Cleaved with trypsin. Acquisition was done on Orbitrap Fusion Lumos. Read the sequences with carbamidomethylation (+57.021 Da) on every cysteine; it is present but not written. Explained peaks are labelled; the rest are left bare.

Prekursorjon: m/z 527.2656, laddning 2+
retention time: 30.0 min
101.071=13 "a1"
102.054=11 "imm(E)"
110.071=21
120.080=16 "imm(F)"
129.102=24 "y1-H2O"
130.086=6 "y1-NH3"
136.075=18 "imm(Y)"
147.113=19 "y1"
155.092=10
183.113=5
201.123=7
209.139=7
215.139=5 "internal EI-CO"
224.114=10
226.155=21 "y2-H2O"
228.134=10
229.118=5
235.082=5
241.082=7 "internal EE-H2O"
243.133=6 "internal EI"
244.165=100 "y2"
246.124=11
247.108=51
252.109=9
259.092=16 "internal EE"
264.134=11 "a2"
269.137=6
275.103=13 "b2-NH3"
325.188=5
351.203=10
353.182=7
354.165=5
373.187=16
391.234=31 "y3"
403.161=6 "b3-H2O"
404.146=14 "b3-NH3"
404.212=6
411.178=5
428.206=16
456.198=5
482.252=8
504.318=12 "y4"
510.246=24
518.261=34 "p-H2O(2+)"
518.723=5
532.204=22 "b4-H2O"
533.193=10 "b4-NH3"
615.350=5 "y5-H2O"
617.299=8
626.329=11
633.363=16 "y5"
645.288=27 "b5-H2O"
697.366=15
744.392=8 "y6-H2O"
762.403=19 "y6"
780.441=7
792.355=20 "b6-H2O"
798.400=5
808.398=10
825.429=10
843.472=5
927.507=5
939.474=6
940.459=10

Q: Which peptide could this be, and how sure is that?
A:
1. QYEEIFPK: 99%